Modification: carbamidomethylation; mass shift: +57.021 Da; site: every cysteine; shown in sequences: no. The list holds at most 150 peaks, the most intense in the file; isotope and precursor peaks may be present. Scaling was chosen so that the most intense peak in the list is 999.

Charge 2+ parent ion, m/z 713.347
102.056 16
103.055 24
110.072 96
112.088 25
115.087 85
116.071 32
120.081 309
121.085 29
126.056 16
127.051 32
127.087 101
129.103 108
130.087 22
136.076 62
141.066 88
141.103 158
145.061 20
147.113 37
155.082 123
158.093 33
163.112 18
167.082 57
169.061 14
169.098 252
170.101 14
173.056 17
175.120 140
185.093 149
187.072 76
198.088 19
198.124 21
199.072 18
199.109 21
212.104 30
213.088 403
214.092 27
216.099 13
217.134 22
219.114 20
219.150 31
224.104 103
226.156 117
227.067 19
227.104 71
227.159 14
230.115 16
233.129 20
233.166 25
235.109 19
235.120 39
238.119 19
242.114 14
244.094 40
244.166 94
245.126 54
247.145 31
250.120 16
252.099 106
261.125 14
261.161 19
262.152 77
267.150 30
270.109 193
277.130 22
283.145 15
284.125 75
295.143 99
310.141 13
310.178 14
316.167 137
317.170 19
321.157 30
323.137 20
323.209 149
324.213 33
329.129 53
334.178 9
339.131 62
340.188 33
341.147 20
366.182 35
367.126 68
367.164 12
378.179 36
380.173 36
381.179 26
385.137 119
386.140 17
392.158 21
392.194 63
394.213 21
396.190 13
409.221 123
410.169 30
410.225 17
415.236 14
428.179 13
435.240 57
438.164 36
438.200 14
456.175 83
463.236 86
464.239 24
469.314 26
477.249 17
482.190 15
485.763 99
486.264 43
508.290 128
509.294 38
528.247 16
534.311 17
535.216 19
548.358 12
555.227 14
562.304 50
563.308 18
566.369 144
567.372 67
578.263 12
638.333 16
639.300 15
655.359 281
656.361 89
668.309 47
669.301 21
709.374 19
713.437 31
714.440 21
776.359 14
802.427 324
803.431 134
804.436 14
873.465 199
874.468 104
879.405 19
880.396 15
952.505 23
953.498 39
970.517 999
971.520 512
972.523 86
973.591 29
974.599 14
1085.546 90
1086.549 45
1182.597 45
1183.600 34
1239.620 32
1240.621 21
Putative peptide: AN[+0.9840]GPDPAFFVFSR 98%
Molecular formula: C67H92N16O19 | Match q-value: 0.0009 | Protein match: Immunoglobulin heavy constant epsilon (IGHE, A0A9L0S2W4) | Residues: 384-396 | Neutral mass: 1424.679 Da | Order taken from the database: A1-N2
Peaks accounted for: 112.088 = imm R-NH3, 120.081 = imm F, 121.085 = imm F 13C, 127.087 = internal GP-CO, 141.103 = internal PA-CO, 145.061 = internal N[+0.9840]G-CO, 155.082 = internal GP, 158.093 = y1-NH3, 169.061 = b2-H2O, 169.098 = internal PA, 170.101 = internal PA 13C, 173.056 = internal N[+0.9840]G, 175.120 = y1, 185.093 = internal PD-CO, 187.072 = b2, 213.088 = internal PD, 214.092 = internal PD 13C, 216.099 = a3, 219.114 = internal AF, 219.150 = internal FV-CO, 227.067 = b3-NH3, 235.109 = internal FS, 244.094 = b3, 245.126 = y2-NH3, 247.145 = internal FV, 262.152 = y2, 267.150 = internal FF-CO, 270.109 = internal N[+0.9840]GP, 284.125 = internal DPA, 295.143 = internal FF, 310.141 = internal PDP, 316.167 = internal PAF, 317.170 = internal PAF 13C, 323.137 = b4-H2O, 334.178 = internal VFS, 341.147 = b4, 366.182 = internal AFF, 367.164 = internal GPDP, 381.179 = internal PDPA, 385.137 = internal N[+0.9840]GPD, 386.140 = internal N[+0.9840]GPD 13C, 392.194 = y3-NH3, 394.213 = internal FFV, 409.221 = y3, 410.225 = y3 13C, 428.179 = a5, 438.164 = b5-H2O, 456.175 = b5, 463.236 = internal PAFF, 464.239 = internal PAFF 13C, 477.249 = y8-NH3^2, 485.763 = y8^2, 486.264 = y8^2 13C, 508.290 = y4, 509.294 = y4 13C, 528.247 = internal PDPAF, 535.216 = b6-H2O, 562.304 = internal PAFFV, 563.308 = internal PAFFV 13C, 638.333 = y5-NH3, 655.359 = y5, 656.361 = y5 13C, 709.374 = internal PAFFVF, 802.427 = y6, 803.431 = y6 13C, 804.436 = y6 13C2, 873.465 = y7, 874.468 = y7 13C, 952.505 = y8-H2O, 953.498 = y8-NH3, 970.517 = y8, 971.520 = y8 13C, 972.523 = y8 13C2, 1085.546 = y9, 1086.549 = y9 13C, 1182.597 = y10, 1183.600 = y10 13C, 1239.620 = y11, 1240.621 = y11 13C

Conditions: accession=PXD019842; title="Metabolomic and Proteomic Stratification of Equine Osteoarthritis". Taxonomy: Equus caballus. Conditions of this sample: material: synovial fluid; extract: native (no depletion). The peptides come from proteins digested with trypsin. Spectrometer: Q Exactive.